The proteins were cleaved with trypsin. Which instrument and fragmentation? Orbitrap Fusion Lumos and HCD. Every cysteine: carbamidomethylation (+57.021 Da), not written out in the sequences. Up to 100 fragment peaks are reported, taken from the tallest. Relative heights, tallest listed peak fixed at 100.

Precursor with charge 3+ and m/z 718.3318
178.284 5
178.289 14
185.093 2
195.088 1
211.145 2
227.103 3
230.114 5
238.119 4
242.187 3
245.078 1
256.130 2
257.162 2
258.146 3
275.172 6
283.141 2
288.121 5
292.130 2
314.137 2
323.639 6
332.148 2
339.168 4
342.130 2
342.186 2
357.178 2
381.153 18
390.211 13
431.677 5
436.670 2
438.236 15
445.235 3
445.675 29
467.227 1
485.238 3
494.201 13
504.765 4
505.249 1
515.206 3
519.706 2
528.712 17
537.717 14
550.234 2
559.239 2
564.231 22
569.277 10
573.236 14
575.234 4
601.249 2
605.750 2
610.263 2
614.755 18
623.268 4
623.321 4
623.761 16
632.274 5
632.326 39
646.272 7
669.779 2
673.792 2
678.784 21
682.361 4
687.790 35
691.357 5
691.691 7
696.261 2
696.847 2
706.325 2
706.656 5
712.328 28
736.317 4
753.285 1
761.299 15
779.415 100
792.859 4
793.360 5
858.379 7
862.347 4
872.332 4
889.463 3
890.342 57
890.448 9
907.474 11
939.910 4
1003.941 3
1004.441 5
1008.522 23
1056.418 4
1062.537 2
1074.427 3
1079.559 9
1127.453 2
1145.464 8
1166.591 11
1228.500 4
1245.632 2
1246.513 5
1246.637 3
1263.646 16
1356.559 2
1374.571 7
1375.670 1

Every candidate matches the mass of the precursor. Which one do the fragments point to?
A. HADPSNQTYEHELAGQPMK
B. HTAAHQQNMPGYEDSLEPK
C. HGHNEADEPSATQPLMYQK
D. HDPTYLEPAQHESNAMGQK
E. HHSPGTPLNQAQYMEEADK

Answer: C

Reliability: 99%
Peak labels: internal PS (185.093), b2+ (195.088), internal PL (211.145), internal EP (227.103), internal TQ (230.114), internal PSA-H2O (238.119), internal DE (245.078), internal PSA (256.130), y2-H2O+ (257.162), y2-NH3+ (258.146), y2+ (275.172), b5++ (288.121), internal YQ (292.130), b3-H2O+ (314.137), b6++ (323.639), b3+ (332.148), internal DEP (342.130), internal PLM (342.186), internal PSAT (357.178), b7++ (381.153), y6++ (390.211), b8-H2O++ (436.670), y3+ (438.236), b8++ (445.675), internal PSATQ (485.238), b9++ (494.201), y8++ (504.765), internal PLMY (505.249), b10-H2O++ (528.712), b10++ (537.717), b11-H2O++ (564.231), y4+ (569.277), b11++ (573.236), b5+ (575.234), b12-H2O++ (614.755), y11-H2O++ (623.321), b12++ (623.761), y11++ (632.326), b6+ (646.272), b13-H2O++ (678.784), y5+ (682.361), b13++ (687.790), y12++ (696.847), precursor-H2O+++ (712.328), b14++ (736.317), b7+ (761.299), y6+ (779.415), b15++ (792.859), b15++ M+1 (793.360), b16++ (858.379), a8+ (862.347), b8-H2O+ (872.332), b8+ (890.342), y7-NH3+ (890.448), y7+ (907.474), b17++ (939.910), b18++ (1003.941), b18++ M+1 (1004.441), y8+ (1008.522), b10-H2O+ (1056.418), y9-NH3+ (1062.537), b10+ (1074.427), y9+ (1079.559), b11-H2O+ (1127.453), b11+ (1145.464), y10+ (1166.591), b12-H2O+ (1228.500), y11-H2O+ (1245.632), b12+ (1246.513), y11-H2O+ M+1 (1246.637), y11+ (1263.646), b13-H2O+ (1356.559), b13+ (1374.571), y12-NH3+ (1375.670)